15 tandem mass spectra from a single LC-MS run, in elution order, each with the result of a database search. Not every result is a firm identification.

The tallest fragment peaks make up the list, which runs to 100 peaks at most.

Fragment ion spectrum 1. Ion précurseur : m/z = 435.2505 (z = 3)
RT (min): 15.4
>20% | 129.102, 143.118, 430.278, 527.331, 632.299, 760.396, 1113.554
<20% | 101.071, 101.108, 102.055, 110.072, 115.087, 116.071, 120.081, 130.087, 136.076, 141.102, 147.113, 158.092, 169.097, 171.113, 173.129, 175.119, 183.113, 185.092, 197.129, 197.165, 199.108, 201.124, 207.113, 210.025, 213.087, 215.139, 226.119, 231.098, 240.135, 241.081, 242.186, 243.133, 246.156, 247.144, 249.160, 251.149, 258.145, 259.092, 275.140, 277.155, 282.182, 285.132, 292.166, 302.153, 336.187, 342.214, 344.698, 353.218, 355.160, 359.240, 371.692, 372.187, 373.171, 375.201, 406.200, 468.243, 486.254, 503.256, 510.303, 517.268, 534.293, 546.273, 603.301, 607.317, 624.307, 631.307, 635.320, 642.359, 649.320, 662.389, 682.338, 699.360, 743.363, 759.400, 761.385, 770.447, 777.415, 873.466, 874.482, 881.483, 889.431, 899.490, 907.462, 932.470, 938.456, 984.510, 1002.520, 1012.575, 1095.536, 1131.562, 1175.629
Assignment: KYIEKDPALAR
Confidence: 0.99
Ion assignments:
a1 101.108
Imm-E 102.055
Imm-Y 136.076
int PA-CO 141.102
y1-NH3 158.092
int PA 169.097
y1 175.119
int DP-CO 185.092
int DP 213.087
int IE-CO 215.139
int EK-H2O 240.135
int IE 243.133
y2 246.156
int YI-CO 249.160
int EK 258.145
b2-NH3 275.140
int YI 277.155
int PAL 282.182
b2 292.166
y3-NH3 342.214
int PALA 353.218
int EKD-H2O 355.160
y3 359.240
int EKD 373.171
int YIE 406.200
y4 430.278
int IEKD 486.254
y5-NH3 510.303
b4-NH3 517.268
y5 527.331
b4 534.293
y6 642.359
b5 662.389
b6-H2O 759.400
b6-NH3 760.396
y7 770.447
b6 777.415
y8-H2O 881.483
y8 899.490
y9 1012.575

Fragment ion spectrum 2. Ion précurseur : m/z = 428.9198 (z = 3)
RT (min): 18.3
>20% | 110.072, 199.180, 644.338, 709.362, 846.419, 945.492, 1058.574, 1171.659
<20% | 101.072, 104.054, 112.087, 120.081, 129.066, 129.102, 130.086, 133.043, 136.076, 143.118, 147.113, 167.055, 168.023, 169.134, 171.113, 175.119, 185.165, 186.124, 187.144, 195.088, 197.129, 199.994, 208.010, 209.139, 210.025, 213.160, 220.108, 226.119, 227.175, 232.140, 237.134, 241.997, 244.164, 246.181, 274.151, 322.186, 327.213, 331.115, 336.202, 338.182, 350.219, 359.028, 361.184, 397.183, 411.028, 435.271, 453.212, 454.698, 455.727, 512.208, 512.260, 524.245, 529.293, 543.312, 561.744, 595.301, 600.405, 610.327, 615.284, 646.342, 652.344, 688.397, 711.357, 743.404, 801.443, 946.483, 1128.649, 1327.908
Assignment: LLLVHGKYEGR
Confidence: 0.99
Ion assignments:
Imm-H 110.072
Imm-R-NH3 112.087
Imm-Y 136.076
y1 175.119
int LV-CO 185.165
int GK 186.124
int HG 195.088
a2 199.180
int VH-CO 209.139
int LV 213.160
b2 227.175
y2 232.140
int VH 237.134
int LVH 350.219
y3 361.184
y4 524.245
y5 652.344
y6 709.362
y7 846.419
y8 945.492
y9 1058.574
y10 1171.659

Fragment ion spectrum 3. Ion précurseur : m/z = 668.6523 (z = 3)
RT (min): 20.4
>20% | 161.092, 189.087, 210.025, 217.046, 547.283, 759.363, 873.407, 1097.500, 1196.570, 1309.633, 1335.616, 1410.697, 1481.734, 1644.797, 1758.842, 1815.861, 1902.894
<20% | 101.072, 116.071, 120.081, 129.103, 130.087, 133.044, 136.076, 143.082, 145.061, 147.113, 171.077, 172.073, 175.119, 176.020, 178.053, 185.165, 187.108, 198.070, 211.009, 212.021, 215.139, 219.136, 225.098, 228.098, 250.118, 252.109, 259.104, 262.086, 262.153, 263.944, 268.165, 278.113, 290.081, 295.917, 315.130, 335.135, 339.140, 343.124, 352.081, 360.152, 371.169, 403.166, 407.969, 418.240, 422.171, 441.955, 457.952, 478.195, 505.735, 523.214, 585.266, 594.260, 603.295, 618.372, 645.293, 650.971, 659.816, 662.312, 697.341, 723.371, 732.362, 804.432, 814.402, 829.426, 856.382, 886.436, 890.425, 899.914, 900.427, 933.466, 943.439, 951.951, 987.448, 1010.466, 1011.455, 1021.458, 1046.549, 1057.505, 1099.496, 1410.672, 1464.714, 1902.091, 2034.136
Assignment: TSGNYATLVSHNPDEGVSR
Confidence: 0.99
Ion assignments:
Imm-Y 136.076
int SG 145.061
a2 161.092
b2-H2O 171.077
int GN 172.073
y1 175.119
int VS 187.108
b2 189.087
int TL 215.139
int SH 225.098
b3-H2O 228.098
int NY-CO 250.118
int HN 252.109
int SGN 259.104
y2 262.153
int NY 278.113
int GNY 335.135
int SHN 339.140
b4-NH3 343.124
b4 360.152
y4 418.240
y9^2+ 505.735
b5 523.214
y5 547.283
y6 662.312
y13-NH3^2+ 697.341
y14-H2O^2+ 732.362
y7 759.363
y8-NH3 856.382
y8 873.407
b9-NH3 890.425
y17-NH3^2+ 899.914
y18-NH3^2+ 943.439
y18^2+ 951.951
y9 1010.466
y10 1097.500
y11 1196.570
y13 1410.697
y14-NH3 1464.714
y14 1481.734
y15 1644.797
y16 1758.842
y17 1815.861
y18 1902.894

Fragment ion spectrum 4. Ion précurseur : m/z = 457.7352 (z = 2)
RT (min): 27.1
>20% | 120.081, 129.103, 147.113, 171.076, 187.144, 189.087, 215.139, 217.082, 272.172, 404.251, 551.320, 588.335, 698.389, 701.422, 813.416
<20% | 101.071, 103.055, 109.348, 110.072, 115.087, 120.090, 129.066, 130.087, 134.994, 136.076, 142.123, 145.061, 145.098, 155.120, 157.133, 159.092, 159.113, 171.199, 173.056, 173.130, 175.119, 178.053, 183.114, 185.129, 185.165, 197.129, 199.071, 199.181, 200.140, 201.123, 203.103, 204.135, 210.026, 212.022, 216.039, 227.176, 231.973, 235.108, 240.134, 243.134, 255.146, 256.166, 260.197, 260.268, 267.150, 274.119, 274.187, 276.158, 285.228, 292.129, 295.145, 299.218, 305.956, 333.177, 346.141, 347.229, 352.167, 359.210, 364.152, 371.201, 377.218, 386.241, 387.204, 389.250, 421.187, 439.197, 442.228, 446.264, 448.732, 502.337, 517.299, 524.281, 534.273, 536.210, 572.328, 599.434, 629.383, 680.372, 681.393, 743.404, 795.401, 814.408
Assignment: TDFFGSIK
Confidence: 0.99
Ion assignments:
Imm-F 120.081
y1-H2O 129.103
y1-NH3 130.087
int GS 145.061
y1 147.113
int SI-CO 173.130
int SI-H2O 183.114
a2 189.087
b2-H2O 199.071
int SI 201.123
b2 217.082
y2 260.197
int FF-CO 267.150
int FGS-H2O 274.119
int FGS 292.129
int FF 295.145
b3-H2O 346.141
y3 347.229
int FFG 352.167
b3 364.152
y4-H2O 386.241
y4 404.251
int FFGS 439.197
precursor-H2O^2+ 448.732
y5 551.320
y6-H2O 680.372
y6 698.389
y7-H2O 795.401
y7 813.416

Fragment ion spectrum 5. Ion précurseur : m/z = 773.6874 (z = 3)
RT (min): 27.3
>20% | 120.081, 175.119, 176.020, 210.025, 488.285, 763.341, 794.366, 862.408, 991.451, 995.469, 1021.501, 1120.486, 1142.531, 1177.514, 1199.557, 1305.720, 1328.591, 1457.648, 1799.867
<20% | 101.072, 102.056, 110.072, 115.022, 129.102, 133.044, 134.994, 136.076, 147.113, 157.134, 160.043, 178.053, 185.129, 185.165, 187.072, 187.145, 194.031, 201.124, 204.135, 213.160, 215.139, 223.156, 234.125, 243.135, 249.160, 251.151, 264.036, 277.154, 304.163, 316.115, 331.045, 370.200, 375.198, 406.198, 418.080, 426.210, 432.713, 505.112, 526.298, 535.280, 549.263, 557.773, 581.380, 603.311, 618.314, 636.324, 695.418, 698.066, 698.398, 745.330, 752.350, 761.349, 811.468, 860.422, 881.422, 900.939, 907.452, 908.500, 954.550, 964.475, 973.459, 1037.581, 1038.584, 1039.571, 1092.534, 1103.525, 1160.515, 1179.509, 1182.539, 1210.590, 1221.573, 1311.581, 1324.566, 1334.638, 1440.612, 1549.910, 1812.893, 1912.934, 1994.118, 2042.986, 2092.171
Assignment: HIHFTSTGNFGEEVC[+57.0215]DLAER
Confidence: 0.99
Ion assignments:
Imm-E 102.056
Imm-H 110.072
Imm-F 120.081
Imm-C(cam) 133.044
int LA-CO 157.134
y1 175.119
int LA 185.129
int GE 187.072
a2 223.156
b2 251.151
y2 304.163
int GEE 316.115
b3-H2O 370.200
y3 375.198
y4 488.285
b4 535.280
y5 603.311
b5-H2O 618.314
b5 636.324
y6-H2O 745.330
y6 763.341
y7 862.408
b8 881.422
y8-H2O 973.459
y8 991.451
b9 995.469
y9 1120.486
b10 1142.531
y10 1177.514
b11-NH3 1182.539
b11 1199.557
b12-NH3 1311.581
y11 1324.566
b12 1328.591
b13-NH3 1440.612
b13 1457.648

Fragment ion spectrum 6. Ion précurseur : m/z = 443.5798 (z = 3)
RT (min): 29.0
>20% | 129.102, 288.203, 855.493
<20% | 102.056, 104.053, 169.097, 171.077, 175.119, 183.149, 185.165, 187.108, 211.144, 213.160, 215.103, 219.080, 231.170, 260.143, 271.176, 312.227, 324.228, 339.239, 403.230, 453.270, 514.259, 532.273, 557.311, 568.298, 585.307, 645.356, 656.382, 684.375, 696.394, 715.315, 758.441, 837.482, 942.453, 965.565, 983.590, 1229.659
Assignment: VDMKPLLEDIR
Confidence: 0.99
Ion assignments:
Imm-E 102.056
Imm-M 104.053
y1 175.119
int PL-CO 183.149
a2 187.108
int PL 211.144
b2 215.103
int MK 260.143
y2-NH3 271.176
y2 288.203
int PLL 324.228
int KPL 339.239
y3 403.230
int PLLE 453.270
y4-H2O 514.259
y4 532.273
int PLLED 568.298
y5 645.356
a6 656.382
b6 684.375
y6 758.441
y7-H2O 837.482
y7 855.493
y8 983.590
y10 1229.659

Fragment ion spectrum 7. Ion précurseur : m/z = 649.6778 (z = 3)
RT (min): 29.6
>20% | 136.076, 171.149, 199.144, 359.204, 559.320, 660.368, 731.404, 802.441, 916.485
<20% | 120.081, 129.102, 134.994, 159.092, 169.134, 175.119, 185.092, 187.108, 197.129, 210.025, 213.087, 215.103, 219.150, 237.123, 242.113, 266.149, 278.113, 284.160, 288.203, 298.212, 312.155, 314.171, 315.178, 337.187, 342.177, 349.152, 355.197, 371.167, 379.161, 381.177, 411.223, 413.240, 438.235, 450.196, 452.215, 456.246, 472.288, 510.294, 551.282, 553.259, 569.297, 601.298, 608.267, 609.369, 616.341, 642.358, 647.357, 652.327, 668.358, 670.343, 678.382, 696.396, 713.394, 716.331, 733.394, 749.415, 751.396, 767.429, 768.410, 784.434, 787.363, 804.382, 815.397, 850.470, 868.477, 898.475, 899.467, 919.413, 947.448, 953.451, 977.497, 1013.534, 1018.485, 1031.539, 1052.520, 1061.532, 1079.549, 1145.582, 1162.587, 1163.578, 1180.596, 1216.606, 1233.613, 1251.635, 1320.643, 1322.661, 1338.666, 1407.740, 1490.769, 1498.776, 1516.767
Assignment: VVVDPVSATYNAATSLPSR
Confidence: 0.99
Ion assignments:
Imm-Y 136.076
int PV-CO 169.134
a2 171.149
y1 175.119
int PS 185.092
int VS 187.108
int PV 197.129
b2 199.144
int DP 213.087
int VD 215.103
int PVS-H2O 266.149
int YN 278.113
int PVS 284.160
b3 298.212
int VDP 312.155
int VVD 314.171
y3-NH3 342.177
int YNA 349.152
int PVSA 355.197
y3 359.204
int TYN 379.161
int VVDP 411.223
b4 413.240
int ATYN 450.196
int PVSAT 456.246
y4 472.288
b5 510.294
y5 559.320
y6-H2O 642.358
y6 660.368
b7-H2O 678.382
b7 696.396
y7-H2O 713.394
y7 731.404
b8-H2O 749.415
b8 767.429
y8-H2O 784.434
y8 802.441
b9-H2O 850.470
b9 868.477
y9-H2O 898.475
y9 916.485
b10-H2O 1013.534
b10 1031.539
y10-H2O 1061.532
y10 1079.549
b11 1145.582
y11-H2O 1162.587
y11-NH3 1163.578
y11 1180.596
y12-H2O 1233.613
y12 1251.635
y13-H2O 1320.643
y13 1338.666
y15-H2O 1516.767

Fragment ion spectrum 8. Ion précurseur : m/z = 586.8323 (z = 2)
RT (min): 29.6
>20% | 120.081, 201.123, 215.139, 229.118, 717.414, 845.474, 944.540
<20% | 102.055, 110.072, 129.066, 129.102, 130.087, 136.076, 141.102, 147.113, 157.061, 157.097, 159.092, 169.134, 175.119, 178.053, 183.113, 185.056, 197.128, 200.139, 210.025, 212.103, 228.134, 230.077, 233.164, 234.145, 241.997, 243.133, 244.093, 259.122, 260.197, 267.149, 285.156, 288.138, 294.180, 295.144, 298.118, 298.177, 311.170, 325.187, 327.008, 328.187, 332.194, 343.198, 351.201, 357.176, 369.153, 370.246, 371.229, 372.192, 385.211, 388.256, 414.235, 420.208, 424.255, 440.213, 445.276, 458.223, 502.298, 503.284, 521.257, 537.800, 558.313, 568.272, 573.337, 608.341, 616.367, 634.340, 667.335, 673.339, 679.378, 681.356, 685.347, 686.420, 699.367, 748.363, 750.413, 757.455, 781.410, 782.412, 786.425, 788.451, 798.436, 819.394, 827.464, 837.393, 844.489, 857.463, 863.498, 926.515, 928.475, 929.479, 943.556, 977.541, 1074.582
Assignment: DIVGATLDQIK
Confidence: 0.99
Ion assignments:
int GA 129.066
y1-H2O 129.102
y1-NH3 130.087
y1 147.113
int VG 157.097
a2 201.123
int TL 215.139
int VGA 228.134
b2 229.118
int DQ 244.093
y2 260.197
b3 328.187
int GATL 343.198
int LDQ 357.176
y3-H2O 370.246
y3-NH3 371.229
b4 385.211
y3 388.256
y8-H2O^2+ 414.235
int TLDQ 458.223
y4 503.284
y5 616.367
y6 717.414
y7 788.451
y8-H2O 827.464
y8 845.474
y9 944.540
Likely also present: VPNLAAYLNAK (2+), giving b2 197.128, b3 311.170, y3 332.194, b4 424.255, y4 445.276, y5 608.341, y6 679.378, y7 750.413, y8 863.498, y9 977.541

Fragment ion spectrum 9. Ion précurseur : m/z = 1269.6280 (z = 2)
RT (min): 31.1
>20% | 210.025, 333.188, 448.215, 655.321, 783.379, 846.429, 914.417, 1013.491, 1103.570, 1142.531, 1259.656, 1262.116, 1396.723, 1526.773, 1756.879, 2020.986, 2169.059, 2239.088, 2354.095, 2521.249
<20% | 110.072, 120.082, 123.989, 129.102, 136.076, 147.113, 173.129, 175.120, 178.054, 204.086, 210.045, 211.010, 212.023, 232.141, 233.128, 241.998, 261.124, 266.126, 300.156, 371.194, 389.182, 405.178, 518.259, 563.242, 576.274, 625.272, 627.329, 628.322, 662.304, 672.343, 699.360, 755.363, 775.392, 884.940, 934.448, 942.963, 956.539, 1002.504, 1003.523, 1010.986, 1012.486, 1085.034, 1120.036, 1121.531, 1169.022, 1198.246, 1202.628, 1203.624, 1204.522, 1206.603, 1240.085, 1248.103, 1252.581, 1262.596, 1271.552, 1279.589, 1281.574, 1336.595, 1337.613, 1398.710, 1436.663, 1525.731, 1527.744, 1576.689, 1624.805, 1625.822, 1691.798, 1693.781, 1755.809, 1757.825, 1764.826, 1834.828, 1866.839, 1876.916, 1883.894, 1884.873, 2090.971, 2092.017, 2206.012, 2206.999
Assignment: AIDAFHQMVEHGVTGVAIVDDTGR
Confidence: 0.99
Ion assignments:
Imm-H 110.072
Imm-F 120.082
y1 175.120
y2 232.141
int HQ 266.126
b3 300.156
y3 333.188
b4 371.194
y4 448.215
b5 518.259
y5 563.242
b6 655.321
y6 662.304
y7 775.392
b7 783.379
y8 846.429
b8 914.417
y10 1002.504
y19^2+ 1010.986
b9 1013.491
y11 1103.570
y21^2+ 1120.036
b10 1142.531
y12 1202.628
y13 1259.656
b11 1279.589
b12 1336.595
y14 1396.723
y15 1525.731
y16 1624.805
y16 isotope 1625.822
b18 1876.916
y18 1883.894
y19 2020.986
y21 2239.088
y22 2354.095

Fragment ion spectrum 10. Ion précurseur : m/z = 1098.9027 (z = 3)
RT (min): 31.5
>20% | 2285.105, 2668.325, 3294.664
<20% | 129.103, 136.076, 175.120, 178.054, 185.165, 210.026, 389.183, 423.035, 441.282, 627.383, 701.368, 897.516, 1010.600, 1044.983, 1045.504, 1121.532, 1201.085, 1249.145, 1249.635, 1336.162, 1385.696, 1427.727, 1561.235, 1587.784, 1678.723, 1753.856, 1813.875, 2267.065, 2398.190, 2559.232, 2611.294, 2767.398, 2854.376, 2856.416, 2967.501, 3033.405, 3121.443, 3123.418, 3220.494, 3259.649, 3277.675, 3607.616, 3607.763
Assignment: KAQLSVGNVLPVGSMPEGTIIC[+57.0215]NVETRPGDR
Confidence: 0.90
Ion assignments:
y1 175.120
b4 441.282
b6 627.383
y6 701.368
b9 897.516
b10 1010.600
y19^2+ 1044.983
y23^2+ 1249.145
y27^2+ 1427.727
y14 1587.784
y16 1813.875
y21-H2O 2267.065
y21 2285.105
y22 2398.190
y24 2611.294
y25 2668.325
y26 2767.398
y28 2967.501

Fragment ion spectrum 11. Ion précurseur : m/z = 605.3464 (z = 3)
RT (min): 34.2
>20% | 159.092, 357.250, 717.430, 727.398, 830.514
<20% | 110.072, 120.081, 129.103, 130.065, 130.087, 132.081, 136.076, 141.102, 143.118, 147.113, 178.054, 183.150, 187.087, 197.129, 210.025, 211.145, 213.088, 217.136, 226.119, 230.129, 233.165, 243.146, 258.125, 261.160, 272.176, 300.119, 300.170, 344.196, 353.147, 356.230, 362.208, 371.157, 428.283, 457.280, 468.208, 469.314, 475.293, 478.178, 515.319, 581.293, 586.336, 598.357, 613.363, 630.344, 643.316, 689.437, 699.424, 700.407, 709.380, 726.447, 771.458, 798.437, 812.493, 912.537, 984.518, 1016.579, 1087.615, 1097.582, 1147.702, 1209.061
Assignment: NKITFILWAPDSAPIK
Confidence: 0.99
Ion assignments:
Imm-F 120.081
y1-H2O 129.103
y1-NH3 130.087
y1 147.113
Imm-W 159.092
int PI-CO 183.150
int PI 211.145
int PD 213.088
b2-NH3 226.119
int WA-CO 230.129
int FI-CO 233.165
b2 243.146
int WA 258.125
int FI 261.160
int LW-CO 272.176
int PDS 300.119
int LW 300.170
int ITF-H2O 344.196
b3 356.230
y3 357.250
int ITF 362.208
int APDS 371.157
y4 428.283
b4 457.280
int PDSAP 468.208
int ITFI 475.293
y5 515.319
int PDSAPI 581.293
b5-H2O 586.336
y6 630.344
a6 689.437
b6-H2O 699.424
b6-NH3 700.407
y7-H2O 709.380
b6 717.430
y7 727.398
y8 798.437
b7-H2O 812.493
b7 830.514
y9 984.518
b8 1016.579
b9 1087.615

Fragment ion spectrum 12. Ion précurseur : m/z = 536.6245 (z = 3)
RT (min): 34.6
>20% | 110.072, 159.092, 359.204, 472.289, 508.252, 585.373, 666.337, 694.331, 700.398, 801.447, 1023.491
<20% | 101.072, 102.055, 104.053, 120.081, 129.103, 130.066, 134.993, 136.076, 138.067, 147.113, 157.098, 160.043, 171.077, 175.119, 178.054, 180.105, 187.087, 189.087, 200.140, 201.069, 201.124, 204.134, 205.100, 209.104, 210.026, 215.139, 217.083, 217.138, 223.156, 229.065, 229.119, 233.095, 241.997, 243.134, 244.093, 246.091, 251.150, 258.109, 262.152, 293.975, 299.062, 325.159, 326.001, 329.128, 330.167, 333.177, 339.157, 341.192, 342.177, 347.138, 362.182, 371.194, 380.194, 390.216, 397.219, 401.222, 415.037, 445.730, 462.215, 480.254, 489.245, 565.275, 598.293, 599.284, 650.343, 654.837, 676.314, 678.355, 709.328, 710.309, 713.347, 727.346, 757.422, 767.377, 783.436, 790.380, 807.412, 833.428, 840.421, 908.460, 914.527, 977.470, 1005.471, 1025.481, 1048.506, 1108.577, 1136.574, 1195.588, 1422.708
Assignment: HIEQWITDLLPSR
Confidence: 0.99
Ion assignments:
Imm-Q 101.072
Imm-E 102.055
Imm-H 110.072
Imm-W 159.092
y1 175.119
y3^2+ 180.105
int TD-CO 189.087
int DL-CO 201.124
int IT 215.139
int TD 217.083
a2 223.156
int DL 229.119
int IE 243.134
b2 251.150
int EQ 258.109
y2 262.152
int ITD 330.167
b5-NH3^2+ 339.157
y3-H2O 341.192
y3-NH3 342.177
y3 359.204
b3-H2O 362.182
int IEQ 371.194
b3 380.194
int WIT 401.222
b7-H2O^2+ 445.730
y4 472.289
a4 480.254
b4 508.252
y5 585.373
a5 666.337
b5 694.331
y6 700.398
y7-H2O 783.436
y7 801.447
b6 807.412
b7 908.460
y8 914.527
b8-H2O 1005.471
b8 1023.491
a9 1108.577
b9 1136.574
Likely also present: MNTMIENLFAHIQHEEGK (4+), giving y1 147.113, y2 204.134, b2 246.091, y3 333.177, b3 347.138, y7 840.421, y10 1195.588, y12 1422.708

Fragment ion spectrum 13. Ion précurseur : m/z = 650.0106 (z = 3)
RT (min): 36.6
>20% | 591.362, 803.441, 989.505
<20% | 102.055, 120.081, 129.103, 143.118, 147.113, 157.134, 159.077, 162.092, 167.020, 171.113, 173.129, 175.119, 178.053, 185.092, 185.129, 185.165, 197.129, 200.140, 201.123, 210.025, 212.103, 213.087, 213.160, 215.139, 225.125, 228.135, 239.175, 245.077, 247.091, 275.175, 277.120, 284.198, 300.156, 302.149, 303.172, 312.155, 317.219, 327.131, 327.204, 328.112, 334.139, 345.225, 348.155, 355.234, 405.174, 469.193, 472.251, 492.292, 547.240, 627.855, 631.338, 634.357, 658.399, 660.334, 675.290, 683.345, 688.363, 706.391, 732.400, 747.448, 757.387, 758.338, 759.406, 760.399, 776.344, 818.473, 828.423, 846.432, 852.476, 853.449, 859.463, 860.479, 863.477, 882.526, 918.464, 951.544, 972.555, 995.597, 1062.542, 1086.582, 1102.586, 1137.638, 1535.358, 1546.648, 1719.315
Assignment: VALAFEGASLADPDVFAVR
Confidence: 0.99
Ion assignments:
Imm-E 102.055
Imm-F 120.081
a2 143.118
int AL-CO 157.134
int AS 159.077
b2 171.113
int SL-CO 173.129
y1 175.119
int DP-CO 185.092
int AL 185.129
int SL 201.123
int DP 213.087
int FE 277.120
b3 284.198
int LAD 300.156
int PDV 312.155
int DPD 328.112
int FEG 334.139
y3 345.225
int AFE 348.155
b4 355.234
int AFEG 405.174
y4 492.292
y5 591.362
b6 631.338
b7 688.363
y6 706.391
b8 759.406
y7 803.441
b9-H2O 828.423
b9 846.432
y8 918.464
y9 989.505
y10 1102.586

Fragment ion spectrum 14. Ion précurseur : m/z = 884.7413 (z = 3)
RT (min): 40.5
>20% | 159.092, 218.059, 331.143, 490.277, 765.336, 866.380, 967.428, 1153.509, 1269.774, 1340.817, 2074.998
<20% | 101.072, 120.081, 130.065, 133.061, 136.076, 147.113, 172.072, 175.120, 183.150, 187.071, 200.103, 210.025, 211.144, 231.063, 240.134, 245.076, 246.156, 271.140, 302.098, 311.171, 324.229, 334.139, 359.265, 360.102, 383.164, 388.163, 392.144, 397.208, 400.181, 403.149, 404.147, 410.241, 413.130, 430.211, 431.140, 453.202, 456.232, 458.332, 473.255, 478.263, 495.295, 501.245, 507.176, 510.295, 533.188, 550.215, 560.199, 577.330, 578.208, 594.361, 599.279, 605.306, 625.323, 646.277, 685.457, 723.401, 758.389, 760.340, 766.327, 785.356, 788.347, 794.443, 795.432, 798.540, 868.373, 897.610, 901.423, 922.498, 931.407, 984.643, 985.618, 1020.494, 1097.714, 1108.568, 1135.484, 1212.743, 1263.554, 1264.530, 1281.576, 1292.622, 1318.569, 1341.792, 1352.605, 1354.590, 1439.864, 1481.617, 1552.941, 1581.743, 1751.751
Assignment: ADDEFPLIGNVEAQWTTC[+57.0215]DPFAR
Confidence: 0.99
Ion assignments:
Imm-Q 101.072
Imm-F 120.081
Imm-W 159.092
int GN 172.072
y1 175.120
int PL-CO 183.150
b2 187.071
int AQ 200.103
int PL 211.144
int DD 231.063
int DE 245.076
y2 246.156
int GNV 271.140
b3 302.098
int PLI 324.229
int DDE 360.102
int DEF 392.144
int GNVE 400.181
a4 403.149
b4-H2O 413.130
b4 431.140
y4-NH3 473.255
y4 490.277
int PLIGN 495.295
int DDEF 507.176
a5 550.215
b5-H2O 560.199
b5 578.208
int PLIGNV 594.361
y5 605.306
y6 765.336
b7 788.347
y7 866.380
b8 901.423
y8 967.428
y9-H2O 1135.484
y9 1153.509
y10-H2O 1263.554
y10-NH3 1264.530
y10 1281.576
y11 1352.605
y18 2074.998

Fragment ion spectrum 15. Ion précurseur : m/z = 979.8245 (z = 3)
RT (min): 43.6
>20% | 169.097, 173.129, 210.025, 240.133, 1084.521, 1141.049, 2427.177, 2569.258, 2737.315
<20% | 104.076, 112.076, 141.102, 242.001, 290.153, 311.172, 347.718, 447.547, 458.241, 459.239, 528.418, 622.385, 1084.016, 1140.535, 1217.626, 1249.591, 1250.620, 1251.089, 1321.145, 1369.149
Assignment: SIPAAAFIEDVEAFMKNEESAEAALKR
Confidence: 0.60
Other candidates: another sequence or form 0.40
Ion assignments:
int PA-CO 141.102
int PA 169.097
a2 173.129
int PAA 240.133
int PAAA 311.172
int PAAAF 458.241
y19^2+ 1084.016
y11 1217.626
y22^2+ 1249.591
y21 2427.177
y23 2569.258
y25 2737.315

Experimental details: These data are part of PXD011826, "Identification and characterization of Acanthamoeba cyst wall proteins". Origin (species): Acanthamoeba castellanii str. Neff. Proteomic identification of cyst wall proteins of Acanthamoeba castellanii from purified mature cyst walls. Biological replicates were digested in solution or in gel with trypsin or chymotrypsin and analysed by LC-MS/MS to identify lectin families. Recorded for this sample: strain: Neff; material: purified mature cyst walls. The protease used was trypsin.